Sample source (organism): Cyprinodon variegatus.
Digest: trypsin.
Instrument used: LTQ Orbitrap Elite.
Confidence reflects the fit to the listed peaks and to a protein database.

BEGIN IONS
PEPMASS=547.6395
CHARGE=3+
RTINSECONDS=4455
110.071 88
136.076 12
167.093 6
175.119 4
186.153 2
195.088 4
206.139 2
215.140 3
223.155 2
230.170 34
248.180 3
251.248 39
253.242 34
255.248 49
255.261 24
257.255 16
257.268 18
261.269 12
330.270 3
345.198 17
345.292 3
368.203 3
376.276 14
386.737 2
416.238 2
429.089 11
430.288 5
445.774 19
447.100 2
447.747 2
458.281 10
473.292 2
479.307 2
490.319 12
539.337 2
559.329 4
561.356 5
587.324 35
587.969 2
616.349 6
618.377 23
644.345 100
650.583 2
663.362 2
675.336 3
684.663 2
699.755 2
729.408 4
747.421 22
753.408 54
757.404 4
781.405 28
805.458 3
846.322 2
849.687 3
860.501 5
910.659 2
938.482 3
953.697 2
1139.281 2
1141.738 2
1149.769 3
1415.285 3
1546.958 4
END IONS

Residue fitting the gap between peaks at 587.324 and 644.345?
Spacing 57.021 -> glycine (G), residue mass 57.021.

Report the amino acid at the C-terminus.
K = lysine.

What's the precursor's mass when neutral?
With 1.00728 as the proton mass, (m/z − 1.00728) × 3 = 1639.897 Da.

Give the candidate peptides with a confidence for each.
[+229.1629]-DIEGHIEGANK[+229.1629]
Est. probability: 0.99

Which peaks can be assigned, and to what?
{"Imm-H": 110.071, "internal GH-CO": 167.093, "internal GH": 195.088, "whole tag": 230.170, "b1": 345.198, "y1": 376.276, "a2": 430.288, "b6++": 447.747, "b2": 458.281, "y2-NH3": 473.292, "y2": 490.319, "a3": 559.329, "y3": 561.356, "b3": 587.324, "a4": 616.349, "y4": 618.377, "b4": 644.345, "y5-H2O": 729.408, "y5": 747.421, "a5": 753.408, "b5": 781.405, "y6": 860.501}

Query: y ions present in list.
y1, y2, y3, y4, y5 and y6.